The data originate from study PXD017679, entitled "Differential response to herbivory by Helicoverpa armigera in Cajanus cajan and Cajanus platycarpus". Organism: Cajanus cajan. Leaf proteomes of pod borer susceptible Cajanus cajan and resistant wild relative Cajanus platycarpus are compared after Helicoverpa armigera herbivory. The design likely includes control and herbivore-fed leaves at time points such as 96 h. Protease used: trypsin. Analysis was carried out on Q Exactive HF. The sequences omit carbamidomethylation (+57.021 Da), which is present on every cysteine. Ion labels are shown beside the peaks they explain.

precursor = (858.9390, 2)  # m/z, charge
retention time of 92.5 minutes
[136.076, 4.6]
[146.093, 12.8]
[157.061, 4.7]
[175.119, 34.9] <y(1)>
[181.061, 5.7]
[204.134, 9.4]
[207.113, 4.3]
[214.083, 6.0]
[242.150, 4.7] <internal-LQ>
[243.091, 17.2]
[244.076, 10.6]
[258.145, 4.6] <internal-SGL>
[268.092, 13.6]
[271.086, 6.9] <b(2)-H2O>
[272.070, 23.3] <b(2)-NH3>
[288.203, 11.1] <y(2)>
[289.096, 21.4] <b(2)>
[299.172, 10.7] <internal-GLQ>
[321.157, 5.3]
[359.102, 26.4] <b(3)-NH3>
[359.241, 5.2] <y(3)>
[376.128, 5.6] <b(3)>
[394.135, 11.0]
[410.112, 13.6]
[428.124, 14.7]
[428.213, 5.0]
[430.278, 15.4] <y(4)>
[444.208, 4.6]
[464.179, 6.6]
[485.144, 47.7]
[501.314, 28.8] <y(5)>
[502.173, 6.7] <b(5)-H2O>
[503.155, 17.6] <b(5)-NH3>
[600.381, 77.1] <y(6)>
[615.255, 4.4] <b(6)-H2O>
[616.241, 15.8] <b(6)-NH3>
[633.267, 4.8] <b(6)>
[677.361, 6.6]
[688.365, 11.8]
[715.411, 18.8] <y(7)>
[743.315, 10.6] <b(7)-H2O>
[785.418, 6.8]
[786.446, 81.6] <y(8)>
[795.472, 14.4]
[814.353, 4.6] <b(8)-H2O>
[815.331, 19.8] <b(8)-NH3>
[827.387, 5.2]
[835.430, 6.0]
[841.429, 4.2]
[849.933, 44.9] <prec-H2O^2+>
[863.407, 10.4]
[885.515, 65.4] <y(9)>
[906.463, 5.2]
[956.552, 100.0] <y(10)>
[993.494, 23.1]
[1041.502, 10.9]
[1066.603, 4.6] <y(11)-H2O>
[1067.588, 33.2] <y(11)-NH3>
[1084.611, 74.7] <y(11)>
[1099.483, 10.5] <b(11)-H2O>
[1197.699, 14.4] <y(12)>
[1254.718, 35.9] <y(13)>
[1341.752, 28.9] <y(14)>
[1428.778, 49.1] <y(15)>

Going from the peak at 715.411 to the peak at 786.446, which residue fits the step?
The residue mass of alanine (A) is 71.037, which matches the gap of 71.035.

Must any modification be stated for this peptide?
Modifications to report: none.

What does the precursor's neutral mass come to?
1715.863 Da, obtained as 2 × (m/z − 1.00728).

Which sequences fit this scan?
QCSSGLQAVADVAAAIR
Chance of being right: 0.99

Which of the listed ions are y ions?
y1, y2, y3, y4, y5, y6, y7, y8, y9, y10, y11, y12, y13, y14 and y15.